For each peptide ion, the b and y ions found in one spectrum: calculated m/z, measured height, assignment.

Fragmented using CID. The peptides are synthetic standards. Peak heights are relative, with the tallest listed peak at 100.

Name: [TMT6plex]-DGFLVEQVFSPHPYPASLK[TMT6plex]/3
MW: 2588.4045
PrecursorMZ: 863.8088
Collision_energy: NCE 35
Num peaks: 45
345.197 4 b1
372.744 4 y5^2
376.276 15 y1
402.219 2 b2
454.276 2 y6^2
489.360 7 y2
502.803 3 y7^2
549.287 7 b3
571.332 8 y8^2
576.392 11 y3
619.858 7 y9^2
647.429 4 y4
662.371 17 b4
663.374 10 y10^2
736.909 3 y11^2
744.482 60 y5
761.440 24 b5
786.443 5 y12^2
793.414 45 b12^2
841.941 14 b13^2
850.472 3 y13^2
890.482 13 b6
907.545 14 y6
914.993 6 y14^2
923.472 23 b14^2
964.528 4 y15^2
971.999 1 b15^2
1004.598 100 y7
1007.517 5 b16^2
1018.541 21 b7
1021.070 5 y16^2
1051.033 3 b17^2
1094.604 2 y17^2
1107.575 6 b18^2
1117.609 20 b8
1123.115 3 y18^2
1141.657 5 y8
1238.709 12 y9
1264.677 15 b9
1325.741 3 y10
1351.710 25 b10
1448.762 2 b11
1472.810 2 y11
1571.878 4 y12
1585.821 4 b12

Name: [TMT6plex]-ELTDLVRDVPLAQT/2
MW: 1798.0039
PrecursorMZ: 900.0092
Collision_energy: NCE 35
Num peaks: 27
359.213 9 b1
472.297 7 b2
528.816 3 b7^2
529.298 15 y5
556.327 1 y10^2
573.345 5 b3
586.330 36 b8^2
628.366 10 y6
635.864 11 b9^2
684.390 14 b10^2
688.371 65 b4
720.906 1 y13^2
740.932 29 b11^2
743.393 2 y7
776.451 47 b12^2
801.456 15 b5
840.480 100 b13^2
998.563 5 y9
1056.625 3 b7
1111.647 51 y10
1171.652 33 b8
1226.674 8 y11
1270.720 28 b9
1327.722 10 y12
1440.806 8 y13
1480.857 5 b11
1551.894 9 b12

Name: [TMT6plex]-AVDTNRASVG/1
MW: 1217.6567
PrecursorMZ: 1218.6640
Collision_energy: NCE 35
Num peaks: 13
400.276 3 b2
489.278 2 y5
515.303 12 b3
603.321 4 y6
616.350 2 b4
704.369 100 y7
730.393 5 b5
819.396 6 y8
886.494 17 b6
918.464 2 y9
957.531 5 b7
1044.564 11 b8
1143.632 20 b9

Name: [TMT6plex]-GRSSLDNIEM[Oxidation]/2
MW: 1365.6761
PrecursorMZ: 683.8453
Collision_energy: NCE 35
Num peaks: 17
287.192 1 b1
295.096 7 y2
365.724 2 b5^2
423.238 100 b6^2
443.293 2 b2
480.259 14 b7^2
522.223 18 y4
530.325 2 b3
536.801 22 b8^2
601.322 74 b9^2
617.357 4 b4
637.250 2 y5
730.441 3 b5
845.468 41 b6
959.511 4 b7
1072.595 10 b8
1201.637 8 b9

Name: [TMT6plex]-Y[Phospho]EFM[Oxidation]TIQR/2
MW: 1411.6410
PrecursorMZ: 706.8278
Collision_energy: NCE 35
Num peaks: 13
303.178 53 y2
416.262 51 y3
473.200 30 b1
517.309 100 y4
602.242 66 b2
664.345 25 y5
749.311 59 b3
811.413 43 y6
896.346 69 b4
940.456 29 y7
997.394 16 b5
1110.478 21 b6
1238.537 58 b7

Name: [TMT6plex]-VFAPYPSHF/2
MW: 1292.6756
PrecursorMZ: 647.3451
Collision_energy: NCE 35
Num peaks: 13
303.145 18 y2
329.239 5 b1
390.177 3 y3
476.307 7 b2
487.230 40 y4
547.344 26 b3
564.806 22 b8^2
747.346 8 y6
807.460 100 b5
818.383 2 y7
904.513 2 b6
965.452 4 y8
991.545 37 b7

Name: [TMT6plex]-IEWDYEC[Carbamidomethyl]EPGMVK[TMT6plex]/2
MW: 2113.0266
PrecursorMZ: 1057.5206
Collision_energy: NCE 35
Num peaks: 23
343.254 7 b1
376.276 21 y1
472.297 22 b2
475.344 12 y2
606.385 7 y3
658.376 9 b3
663.406 5 y4
760.459 100 y5
773.403 86 b4
889.501 8 y6
936.466 18 b5
1065.509 14 b6
1178.575 11 y8
1225.540 13 b7
1341.638 53 y9
1354.582 54 b8
1451.635 2 b9
1456.665 14 y10
1508.656 4 b10
1639.697 9 b11
1642.744 12 y11
1738.765 11 b12
1771.787 9 y12

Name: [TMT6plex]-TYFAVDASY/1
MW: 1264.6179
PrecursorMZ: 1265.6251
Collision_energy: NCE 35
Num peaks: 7
494.281 10 b2
641.350 22 b3
712.387 35 b4
811.455 32 b5
926.482 100 b6
997.519 43 b7
1084.551 39 b8